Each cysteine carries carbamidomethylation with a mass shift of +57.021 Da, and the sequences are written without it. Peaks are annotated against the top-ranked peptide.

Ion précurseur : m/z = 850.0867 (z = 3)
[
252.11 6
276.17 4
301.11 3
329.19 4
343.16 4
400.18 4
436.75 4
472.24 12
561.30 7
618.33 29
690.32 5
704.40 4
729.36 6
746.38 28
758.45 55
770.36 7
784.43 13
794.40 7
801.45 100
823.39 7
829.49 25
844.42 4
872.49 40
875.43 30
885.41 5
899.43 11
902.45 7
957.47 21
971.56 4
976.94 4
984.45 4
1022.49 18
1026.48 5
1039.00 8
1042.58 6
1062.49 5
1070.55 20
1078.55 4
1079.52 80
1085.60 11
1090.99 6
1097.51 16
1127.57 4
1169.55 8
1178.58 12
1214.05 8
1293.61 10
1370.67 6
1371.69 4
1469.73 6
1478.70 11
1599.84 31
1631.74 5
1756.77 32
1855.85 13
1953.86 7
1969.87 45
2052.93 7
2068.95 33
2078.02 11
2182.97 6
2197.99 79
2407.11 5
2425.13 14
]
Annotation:
| m/z | ion |
|---|---|
| 276.17 | y2 |
| 561.30 | y5 |
| 618.33 | y6 |
| 746.38 | y7 |
| 875.43 | y8 |
| 1022.49 | y9 |
| 1079.52 | y10 |
| 1178.58 | y11 |
| 1293.61 | y12 |
| 1478.70 | y15 |
| 1039.00 | y20++ |
| 472.24 | b4 |
| 794.40 | b7 |
| 957.47 | b8 |
| 1070.55 | b9 |
| 1127.57 | b10 |
| 1370.67 | b13 |
| 1469.73 | b14 |
| 729.36 | y7-NH3 |
| 1062.49 | y10-NH3 |
| 844.42 | precursor-NH3+++ |
| 301.11 | int. GGAD |
| 343.16 | int. GADV |
Matches: {"LDKDPPQYIGGADVGFEQGGEVTR": "90%"}
Mods: none
Explained intensity: 34%
Cleavages seen: 14 of 23

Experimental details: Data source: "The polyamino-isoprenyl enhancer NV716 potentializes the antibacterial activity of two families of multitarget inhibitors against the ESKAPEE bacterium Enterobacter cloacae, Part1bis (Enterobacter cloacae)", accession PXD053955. Sample: Enterobacter cloacae. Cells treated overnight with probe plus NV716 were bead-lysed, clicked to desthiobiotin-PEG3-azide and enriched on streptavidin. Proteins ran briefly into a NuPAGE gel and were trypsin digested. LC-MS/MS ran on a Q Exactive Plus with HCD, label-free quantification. Experimental condition: strain: ATCC 23355; material: cell lysate; extract: streptavidin enrichment of click-labelled proteins. The digesting enzyme was trypsin. Instrument used: Q Exactive Plus. Multiply charged fragments may be listed at their singly charged m/z, since the data were charge-deconvoluted.